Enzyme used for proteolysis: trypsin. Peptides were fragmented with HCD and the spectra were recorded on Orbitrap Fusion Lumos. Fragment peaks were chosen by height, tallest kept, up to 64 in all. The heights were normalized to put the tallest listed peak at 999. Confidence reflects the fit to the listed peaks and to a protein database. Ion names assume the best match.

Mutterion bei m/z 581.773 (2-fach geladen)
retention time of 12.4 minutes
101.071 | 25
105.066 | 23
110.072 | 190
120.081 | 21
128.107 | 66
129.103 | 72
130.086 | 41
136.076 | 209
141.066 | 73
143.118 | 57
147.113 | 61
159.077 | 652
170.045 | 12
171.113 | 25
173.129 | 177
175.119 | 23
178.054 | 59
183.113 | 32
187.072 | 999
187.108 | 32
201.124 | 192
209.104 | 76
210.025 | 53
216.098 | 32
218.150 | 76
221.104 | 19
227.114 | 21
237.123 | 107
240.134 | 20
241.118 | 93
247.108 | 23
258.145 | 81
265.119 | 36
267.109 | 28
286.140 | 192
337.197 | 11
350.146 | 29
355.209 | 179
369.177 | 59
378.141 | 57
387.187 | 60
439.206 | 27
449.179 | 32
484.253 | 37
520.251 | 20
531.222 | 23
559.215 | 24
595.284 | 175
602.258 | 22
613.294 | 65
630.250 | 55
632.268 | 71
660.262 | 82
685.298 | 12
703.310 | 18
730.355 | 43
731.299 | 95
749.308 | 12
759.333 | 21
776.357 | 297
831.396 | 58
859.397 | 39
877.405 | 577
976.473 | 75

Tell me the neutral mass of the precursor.
1161.531 Da, where the mass equals 2 times (m/z − 1.00728).

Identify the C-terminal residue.
Lysine, written K.

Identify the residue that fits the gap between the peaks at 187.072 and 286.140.
The observed gap, 99.068, agrees with the residue mass of valine (V), 99.068.

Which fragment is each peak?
{"110.072": "imm(H)", "129.103": "y1-H2O", "130.086": "y1-NH3", "136.076": "imm(Y)", "143.118": "internal AV-CO", "147.113": "y1", "159.077": "a2", "171.113": "internal AV", "187.072": "b2", "201.124": "y2-NH3", "209.104": "internal HA", "218.150": "y2", "237.123": "internal TY-CO", "247.108": "internal TY-H2O", "258.145": "a3", "265.119": "internal TY", "267.109": "internal EH", "286.140": "b3", "337.197": "y3-H2O", "355.209": "y3", "369.177": "b4-H2O", "387.187": "b4", "439.206": "y7^2", "484.253": "y4", "559.215": "internal YT(fo)EH", "595.284": "y5-H2O", "613.294": "y5", "759.333": "y6-NH3", "776.357": "y6", "859.397": "y7-H2O", "877.405": "y7", "976.473": "y8"}

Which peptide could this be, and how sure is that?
{"DAVTYT(fo)EHAK": "fairly confident, 90%"}

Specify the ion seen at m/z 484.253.
The m/z 484.253 peak is y4, meaning the last 4 residues (EHAK), charge 1+.

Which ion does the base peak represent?
The ion b2 gives the peak at m/z 187.072; it corresponds to the first 2 residues (DA), charge 1+.

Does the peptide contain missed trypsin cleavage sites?
No missed cleavages.